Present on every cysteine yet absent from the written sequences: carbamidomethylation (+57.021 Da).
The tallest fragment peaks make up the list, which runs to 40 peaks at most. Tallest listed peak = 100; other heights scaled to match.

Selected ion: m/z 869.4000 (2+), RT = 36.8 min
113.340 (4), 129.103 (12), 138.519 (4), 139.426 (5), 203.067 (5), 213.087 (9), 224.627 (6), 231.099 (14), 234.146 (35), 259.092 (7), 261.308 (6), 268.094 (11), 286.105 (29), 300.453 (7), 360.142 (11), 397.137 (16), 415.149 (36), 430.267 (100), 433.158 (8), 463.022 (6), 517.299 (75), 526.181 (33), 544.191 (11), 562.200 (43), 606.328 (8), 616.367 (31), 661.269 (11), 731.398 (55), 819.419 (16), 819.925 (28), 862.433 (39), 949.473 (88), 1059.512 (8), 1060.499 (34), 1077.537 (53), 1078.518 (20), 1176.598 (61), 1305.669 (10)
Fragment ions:
* 234.15 = y2 +SK
* 430.27 = y4 +PV
* 517.30 = y5 +S
* 616.37 = y6 +V
* 731.40 = y7 +D
* 862.43 = y8 +M
* 949.47 = y9 +S
* 1077.54 = y10 +Q
* 1176.60 = y11 +V
* 203.07 = b2 +DS
* 433.16 = b4 +TE
* 562.20 = b5 +E
* 661.27 = b6 +V
* 129.10 = y1-18
* 1059.51 = y10-18
* 1060.50 = y10-17
* 286.11 = b3-18
* 415.15 = b4-18
* 544.19 = b5-18
* 213.09 = internal TE-18
* 231.10 = internal TE
* 259.09 = internal EE
* 360.14 = internal TEE
Proposed peptide: DSTEEVQSMDVSPVSK
Assignment confidence: almost certain
Could also be: -
Modified residues: none
Theoretical neutral mass: 1736.7775 Da
Error: +4.6 ppm
Species: Homo sapiens

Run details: Species: Homo sapiens. Fragmentation type: HCD.